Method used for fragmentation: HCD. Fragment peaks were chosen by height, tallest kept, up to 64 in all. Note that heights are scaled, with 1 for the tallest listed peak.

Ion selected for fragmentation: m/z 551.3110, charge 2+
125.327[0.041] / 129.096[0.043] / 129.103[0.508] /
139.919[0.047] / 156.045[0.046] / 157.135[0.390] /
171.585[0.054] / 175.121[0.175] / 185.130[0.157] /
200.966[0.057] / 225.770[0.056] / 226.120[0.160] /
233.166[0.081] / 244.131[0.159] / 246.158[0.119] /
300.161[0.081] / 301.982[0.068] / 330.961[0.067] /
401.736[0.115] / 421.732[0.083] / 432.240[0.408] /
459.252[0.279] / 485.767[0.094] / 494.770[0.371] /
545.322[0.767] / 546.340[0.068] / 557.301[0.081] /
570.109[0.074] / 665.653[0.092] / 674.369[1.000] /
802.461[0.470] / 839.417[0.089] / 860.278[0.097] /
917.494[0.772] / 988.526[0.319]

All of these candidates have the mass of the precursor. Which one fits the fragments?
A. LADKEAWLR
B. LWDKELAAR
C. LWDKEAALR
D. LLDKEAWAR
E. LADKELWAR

LADKELWAR (E).

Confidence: 99%
Annotation: a2 = 157.135; y1 = 175.121; b2 = 185.130; DK internal = 244.131; y2 = 246.158; b3 = 300.161; y6(2+) = 401.736; y3 = 432.240; y7(2+) = 459.252; y8-H2O(2+) = 485.767; y8(2+) = 494.770; y4 = 545.322; b5 = 557.301; y5 = 674.369; y6 = 802.461; y7 = 917.494; y8 = 988.526